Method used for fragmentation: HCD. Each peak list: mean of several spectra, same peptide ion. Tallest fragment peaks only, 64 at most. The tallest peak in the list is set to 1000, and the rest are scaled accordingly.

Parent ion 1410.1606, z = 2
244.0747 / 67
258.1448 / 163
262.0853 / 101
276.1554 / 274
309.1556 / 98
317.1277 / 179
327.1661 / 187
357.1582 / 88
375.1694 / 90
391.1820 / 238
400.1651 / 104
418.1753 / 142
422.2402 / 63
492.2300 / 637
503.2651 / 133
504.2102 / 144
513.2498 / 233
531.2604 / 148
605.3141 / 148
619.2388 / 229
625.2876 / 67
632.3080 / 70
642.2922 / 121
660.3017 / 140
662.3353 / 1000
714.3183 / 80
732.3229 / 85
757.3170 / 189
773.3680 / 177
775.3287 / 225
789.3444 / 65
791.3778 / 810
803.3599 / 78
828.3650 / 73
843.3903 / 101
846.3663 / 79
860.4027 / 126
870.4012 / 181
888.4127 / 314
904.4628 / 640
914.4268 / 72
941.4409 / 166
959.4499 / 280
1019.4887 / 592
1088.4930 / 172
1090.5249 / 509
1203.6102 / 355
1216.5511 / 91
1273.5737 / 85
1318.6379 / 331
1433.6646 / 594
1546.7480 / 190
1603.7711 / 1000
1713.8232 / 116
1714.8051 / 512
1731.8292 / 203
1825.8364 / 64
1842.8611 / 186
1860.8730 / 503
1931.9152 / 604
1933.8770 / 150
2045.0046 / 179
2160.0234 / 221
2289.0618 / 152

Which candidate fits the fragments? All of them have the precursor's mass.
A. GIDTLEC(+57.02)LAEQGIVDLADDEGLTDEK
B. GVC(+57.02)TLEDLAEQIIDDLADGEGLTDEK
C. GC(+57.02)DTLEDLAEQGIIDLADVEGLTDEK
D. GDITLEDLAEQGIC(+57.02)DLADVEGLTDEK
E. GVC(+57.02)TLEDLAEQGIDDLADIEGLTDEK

The answer is E, GVC(+57.02)TLEDLAEQGIDDLADIEGLTDEK.

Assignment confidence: very high
Interpreted peaks: 276.1554 [y2] | 391.1820 [y3] | 492.2300 [y4] | 605.3141 [y5] | 662.3353 [y6] | 791.3778 [y7] | 904.4628 [y8] | 1019.4887 [y9] | 1090.5249 [y10] | 1203.6102 [y11] | 1318.6379 [y12] | 1433.6646 [y13] | 1546.7480 [y14] | 1603.7711 [y15] | 1731.8292 [y16] | 1860.8730 [y17] | 1931.9152 [y18] | 2045.0046 [y19] | 2160.0234 [y20] | 2289.0618 [y21] | 317.1277 [b3] | 418.1753 [b4] | 531.2604 [b5] | 660.3017 [b6] | 775.3287 [b7] | 888.4127 [b8] | 959.4499 [b9] | 1088.4930 [b10] | 1216.5511 [b11] | 1273.5737 [b12] | 258.1448 [y2-H2O] | 773.3680 [y7-H2O] | 1713.8232 [y16-H2O] | 1714.8051 [y16-NH3] | 1842.8611 [y17-H2O] | 400.1651 [b4-H2O] | 513.2498 [b5-H2O] | 642.2922 [b6-H2O] | 757.3170 [b7-H2O] | 870.4012 [b8-H2O] | 941.4409 [b9-H2O] | 503.2651 [a5] | 632.3080 [a6] | 244.0747 [int. C(+57.02)T-H2O] | 262.0853 [int. C(+57.02)T] | 357.1582 [int. C(+57.02)TL-H2O] | 375.1694 [int. C(+57.02)TL] | 504.2102 [int. C(+57.02)TLE]